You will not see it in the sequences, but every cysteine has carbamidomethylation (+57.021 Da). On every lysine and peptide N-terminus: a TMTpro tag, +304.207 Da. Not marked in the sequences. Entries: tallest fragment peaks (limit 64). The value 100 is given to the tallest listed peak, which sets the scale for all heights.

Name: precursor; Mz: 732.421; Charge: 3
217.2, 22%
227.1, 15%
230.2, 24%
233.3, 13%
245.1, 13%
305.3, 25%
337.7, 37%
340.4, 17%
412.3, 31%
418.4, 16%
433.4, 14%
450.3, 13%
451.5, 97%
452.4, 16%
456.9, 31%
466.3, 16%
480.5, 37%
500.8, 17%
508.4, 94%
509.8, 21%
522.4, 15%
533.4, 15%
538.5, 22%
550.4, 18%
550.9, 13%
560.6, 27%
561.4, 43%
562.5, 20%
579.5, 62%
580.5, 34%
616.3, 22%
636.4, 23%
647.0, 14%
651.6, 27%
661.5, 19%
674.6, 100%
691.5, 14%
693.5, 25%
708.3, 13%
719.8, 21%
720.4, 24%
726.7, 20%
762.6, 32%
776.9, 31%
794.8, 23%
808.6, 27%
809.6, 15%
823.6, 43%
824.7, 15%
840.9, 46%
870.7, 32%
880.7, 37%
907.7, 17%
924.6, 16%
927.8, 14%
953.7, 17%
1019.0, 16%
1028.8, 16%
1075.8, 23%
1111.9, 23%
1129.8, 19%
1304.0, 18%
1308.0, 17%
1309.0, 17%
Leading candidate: QQLPVGTTWGPFAGK
How sure: confident
Modifications: only the fixed ones
Theoretical neutral mass: 2194.2396 Da
Matched intensity: 39%
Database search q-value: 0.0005
Organism: Mus musculus
Neutral mass: 2194.241 Da
Fragment ions: {"412.3": "y5++", "433.4": "b1", "451.5": "y1", "452.4": "y1 M+1", "508.4": "y2", "533.4": "a2", "561.4": "b2", "579.5": "y3", "674.6": "b3", "823.6": "y5", "824.7": "y5 M+1", "870.7": "b5", "880.7": "y6", "927.8": "b6", "1028.8": "b7", "1129.8": "b8"}

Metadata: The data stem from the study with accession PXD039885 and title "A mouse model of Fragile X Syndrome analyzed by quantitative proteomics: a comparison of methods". The material is from Mus musculus. The sample: material: cerebellum; tmt mix: wild type and Fmr1 knockout. Digestion of the proteins employed trypsin. Mass spectrometer: Orbitrap Eclipse. Fragmentation method: HCD. The fragment scans are low resolution (about ±0.5 m/z).